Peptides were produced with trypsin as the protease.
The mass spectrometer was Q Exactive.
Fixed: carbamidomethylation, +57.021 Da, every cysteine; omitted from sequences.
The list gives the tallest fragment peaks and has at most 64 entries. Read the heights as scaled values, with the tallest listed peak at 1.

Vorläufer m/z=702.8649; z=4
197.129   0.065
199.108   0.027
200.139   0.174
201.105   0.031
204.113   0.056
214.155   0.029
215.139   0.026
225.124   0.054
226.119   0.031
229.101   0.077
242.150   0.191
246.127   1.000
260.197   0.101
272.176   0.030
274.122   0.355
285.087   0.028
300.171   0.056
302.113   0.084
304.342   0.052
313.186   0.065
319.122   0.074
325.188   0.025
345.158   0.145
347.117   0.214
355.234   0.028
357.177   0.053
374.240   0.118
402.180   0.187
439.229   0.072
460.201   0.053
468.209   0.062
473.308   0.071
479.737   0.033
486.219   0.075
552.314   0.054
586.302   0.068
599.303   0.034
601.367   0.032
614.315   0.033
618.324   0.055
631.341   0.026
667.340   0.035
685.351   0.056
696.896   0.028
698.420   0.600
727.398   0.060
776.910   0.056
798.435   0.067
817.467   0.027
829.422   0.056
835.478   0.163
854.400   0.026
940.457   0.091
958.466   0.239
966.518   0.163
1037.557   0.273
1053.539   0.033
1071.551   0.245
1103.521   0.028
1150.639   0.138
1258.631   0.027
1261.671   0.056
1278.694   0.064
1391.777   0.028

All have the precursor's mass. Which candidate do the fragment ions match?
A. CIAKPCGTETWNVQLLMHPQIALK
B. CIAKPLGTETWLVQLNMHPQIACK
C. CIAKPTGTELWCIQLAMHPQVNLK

Candidate C, CIAKPTGTELWCIQLAMHPQVNLK. Totals of matched b and y ions: 4 for A, 3 for B and 17 for C.

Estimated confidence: 0.99
Assigned peaks:
260.197  y2 +LK
374.240  y3 +N
473.308  y4 +V
601.367  y5 +Q
698.420  y6 +P
835.478  y7 +H
966.518  y8 +M
1037.557  y9 +A
1150.639  y10 +L
1278.694  y11 +Q
1391.777  y12 +I
274.122  b2 +CI
345.158  b3 +A
829.422  b8
958.466  b9 +E
479.737  b9²⁺
1071.551  b10 +L
1261.671  y11-NH3
631.341  y11-NH3²⁺
940.457  b9-H2O
1053.539  b10-H2O
246.127  a2
199.108  internal-PT
200.139  internal-AK
214.155  internal-IQ-CO
226.119  internal-PQ
242.150  internal-IQ
272.176  internal-LW-CO
300.171  internal-LW
313.186  internal-QLA
319.122  internal-WC-CO
325.188  internal-PQV
347.117  internal-WC
355.234  internal-IQL
357.177  internal-PTGT
402.180  internal-CIQ
439.229  internal-PQVN
460.201  internal-LWC
486.219  internal-PTGTE
552.314  internal-PQVNL
599.303  internal-PTGTEL